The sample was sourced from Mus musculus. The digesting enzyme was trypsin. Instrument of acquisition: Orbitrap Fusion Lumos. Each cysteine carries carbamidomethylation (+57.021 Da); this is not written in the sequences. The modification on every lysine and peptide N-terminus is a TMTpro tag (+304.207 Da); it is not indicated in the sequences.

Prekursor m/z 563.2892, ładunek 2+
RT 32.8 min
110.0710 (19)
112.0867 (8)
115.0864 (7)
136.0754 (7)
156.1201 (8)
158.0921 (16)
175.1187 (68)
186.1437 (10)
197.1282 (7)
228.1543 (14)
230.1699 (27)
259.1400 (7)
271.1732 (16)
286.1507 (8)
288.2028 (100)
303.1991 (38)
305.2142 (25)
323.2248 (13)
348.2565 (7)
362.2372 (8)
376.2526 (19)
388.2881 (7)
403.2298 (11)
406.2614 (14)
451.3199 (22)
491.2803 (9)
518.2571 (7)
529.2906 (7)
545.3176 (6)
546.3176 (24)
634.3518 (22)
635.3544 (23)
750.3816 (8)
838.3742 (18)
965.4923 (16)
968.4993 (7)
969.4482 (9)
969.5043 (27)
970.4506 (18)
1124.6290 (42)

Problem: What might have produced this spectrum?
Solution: TSDDDLR
Confidence: confident

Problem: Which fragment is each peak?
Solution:
imm R-NH3 112.0867
y1-NH3 158.0921
y1 175.1187
y2-NH3 271.1732
y2 288.2028
cleaved tag 305.2142
y3 403.2298
b1 406.2614
y4 518.2571
b5 838.3742

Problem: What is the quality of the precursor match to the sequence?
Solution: The m/z should be 563.2890 in theory, so the error is +0.4 ppm.

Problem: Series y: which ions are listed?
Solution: y1, y2, y3 and y4.

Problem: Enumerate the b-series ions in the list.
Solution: b1 and b5.

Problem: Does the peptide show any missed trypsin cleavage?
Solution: None.